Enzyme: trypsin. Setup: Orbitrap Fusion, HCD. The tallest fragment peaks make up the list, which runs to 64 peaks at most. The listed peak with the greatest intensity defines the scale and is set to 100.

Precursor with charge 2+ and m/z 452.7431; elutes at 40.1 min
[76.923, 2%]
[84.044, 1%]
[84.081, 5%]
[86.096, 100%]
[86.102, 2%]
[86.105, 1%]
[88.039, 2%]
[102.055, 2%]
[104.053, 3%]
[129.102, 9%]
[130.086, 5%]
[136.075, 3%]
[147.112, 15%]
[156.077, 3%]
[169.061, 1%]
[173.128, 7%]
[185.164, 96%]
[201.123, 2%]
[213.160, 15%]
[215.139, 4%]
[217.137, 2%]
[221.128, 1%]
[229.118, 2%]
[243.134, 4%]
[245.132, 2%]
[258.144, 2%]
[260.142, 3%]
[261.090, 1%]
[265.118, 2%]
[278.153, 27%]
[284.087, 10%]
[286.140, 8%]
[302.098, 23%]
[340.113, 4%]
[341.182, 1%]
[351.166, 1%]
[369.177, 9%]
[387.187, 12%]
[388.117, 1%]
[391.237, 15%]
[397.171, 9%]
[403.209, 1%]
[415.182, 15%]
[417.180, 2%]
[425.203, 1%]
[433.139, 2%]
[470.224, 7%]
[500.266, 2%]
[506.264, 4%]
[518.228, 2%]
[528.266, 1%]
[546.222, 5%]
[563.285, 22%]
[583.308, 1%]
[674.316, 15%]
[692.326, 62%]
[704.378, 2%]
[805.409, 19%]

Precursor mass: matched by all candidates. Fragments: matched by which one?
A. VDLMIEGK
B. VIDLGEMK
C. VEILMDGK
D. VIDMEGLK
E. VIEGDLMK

E, that is, VIEGDLMK.

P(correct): 98%
Matched peaks: 84.04 imm(E-H2O), 84.08 imm(K-NH3), 86.10 imm(L/I), 88.04 imm(D), 102.06 imm(E), 104.05 imm(M), 129.10 y1-H2O, 130.09 y1-NH3, 147.11 y1, 185.16 a2, 201.12 internal-DL-CO, 213.16 b2, 215.14 internal-IE-CO, 217.14 internal-LM-CO, 229.12 internal-DL, 243.13 internal-IE, 245.13 internal-LM, 260.14 y2-H2O, 278.15 y2, 284.09 internal-EGD-H2O, 286.14 internal-GDL, 302.10 internal-EGD, 391.24 y3, 403.21 y7++, 415.18 internal-IEGD, 417.18 internal-GDLM, 506.26 y4, 563.29 y5, 674.32 y6-H2O, 692.33 y6, 805.41 y7